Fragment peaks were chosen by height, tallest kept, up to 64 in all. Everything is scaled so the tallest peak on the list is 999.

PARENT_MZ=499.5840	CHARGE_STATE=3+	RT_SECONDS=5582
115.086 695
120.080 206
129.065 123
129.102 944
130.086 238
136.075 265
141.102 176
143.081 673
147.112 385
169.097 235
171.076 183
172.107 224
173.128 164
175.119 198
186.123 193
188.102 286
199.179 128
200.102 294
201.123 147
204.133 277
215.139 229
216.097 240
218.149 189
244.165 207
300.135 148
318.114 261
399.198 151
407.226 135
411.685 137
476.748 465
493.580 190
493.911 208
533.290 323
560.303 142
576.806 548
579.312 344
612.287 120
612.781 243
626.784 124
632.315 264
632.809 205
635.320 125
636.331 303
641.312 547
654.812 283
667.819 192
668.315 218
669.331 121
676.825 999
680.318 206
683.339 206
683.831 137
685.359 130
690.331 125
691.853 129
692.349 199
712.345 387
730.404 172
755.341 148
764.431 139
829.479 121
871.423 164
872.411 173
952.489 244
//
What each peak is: 147.112 -> y1 +K; 579.312 -> y5; 764.431 -> y6 +K[+57.0215]; 952.489 -> y8 +GM; 476.748 -> y8(2+); 533.290 -> y9(2+) +L; 576.806 -> y10(2+) +S; 691.853 -> y12(2+) +TE; 216.097 -> b2 +NT; 129.102 -> y1-H2O; 130.086 -> y1-NH3; 632.809 -> y11-NH3(2+); 683.339 -> y12-NH3(2+); 188.102 -> a2; 493.580 -> precursor-H2O(3+); 493.911 -> precursor-NH3(3+); 136.075 -> immonium Y; 692.349 -> y12(2+) 13C
Interpretation: NTESLGMK[+57.0215]PTAYK (confidence 70%)
Neutral mass: 1495.730 Da

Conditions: Experimental condition: organism: Synechococcus; treatment: cyanophage infection. The proteins were cleaved with trypsin. Instrument and fragmentation method: Q Exactive, HCD.